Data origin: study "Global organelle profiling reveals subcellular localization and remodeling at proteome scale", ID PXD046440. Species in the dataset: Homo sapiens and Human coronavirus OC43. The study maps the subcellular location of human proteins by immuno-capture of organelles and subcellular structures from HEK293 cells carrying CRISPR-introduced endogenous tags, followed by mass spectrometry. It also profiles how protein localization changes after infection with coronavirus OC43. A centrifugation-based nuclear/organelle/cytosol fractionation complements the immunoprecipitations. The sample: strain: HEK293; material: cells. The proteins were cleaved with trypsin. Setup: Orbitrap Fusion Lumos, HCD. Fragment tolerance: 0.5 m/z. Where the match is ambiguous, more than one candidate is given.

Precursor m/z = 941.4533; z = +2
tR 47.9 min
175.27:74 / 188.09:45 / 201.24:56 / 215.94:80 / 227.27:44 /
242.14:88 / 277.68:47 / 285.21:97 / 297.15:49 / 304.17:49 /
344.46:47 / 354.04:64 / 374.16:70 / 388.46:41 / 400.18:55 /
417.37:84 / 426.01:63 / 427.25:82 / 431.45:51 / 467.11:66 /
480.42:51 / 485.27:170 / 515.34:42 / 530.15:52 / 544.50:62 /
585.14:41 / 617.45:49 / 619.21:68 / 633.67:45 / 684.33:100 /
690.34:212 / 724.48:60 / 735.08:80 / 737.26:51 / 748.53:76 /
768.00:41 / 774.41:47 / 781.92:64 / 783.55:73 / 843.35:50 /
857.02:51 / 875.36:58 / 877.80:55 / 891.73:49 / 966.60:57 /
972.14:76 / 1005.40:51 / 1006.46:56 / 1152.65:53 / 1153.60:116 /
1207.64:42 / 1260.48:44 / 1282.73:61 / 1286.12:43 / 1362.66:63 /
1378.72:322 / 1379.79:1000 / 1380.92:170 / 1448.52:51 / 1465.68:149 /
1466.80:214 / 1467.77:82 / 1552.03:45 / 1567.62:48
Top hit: LSNTSPEFQ(+0.98)EMSLLER
Probability correct: 0.85
Other possibilities: LSNTSPEFQEMSLLER with an M+1 precursor (confidence 0.15)
The 1 Da shift has two readings: isotope or deamidation.
PTMs: deamidation on Q9
Molecular formula: C80H128N20O30S
Calculated mass: 1880.8826 Da
Matched intensity: 47%
Bonds covered: 10 of 15
Protein's organism: Homo sapiens
Measured neutral mass: 1880.892 Da
Residues the ladder does not order: L1-S2, N3-T4, F8-E10, S12-L13
Fragment matches for the leading candidate: 175.27 = y1 | 201.24 = b2 | 304.17 = y2 | 388.46 = a4 | 417.37 = y3 | 485.27 = b5-18 | 617.45 = y5 | 690.34 = y11(2+) | 748.53 = y6 | 1153.60 = y9 | 1282.73 = y10 | 1362.66 = y11-17 | 1379.79 = y11 | 1380.92 = y11 iso1 | 1465.68 = b13 | 1466.80 = y12 | 1467.77 = y12 iso1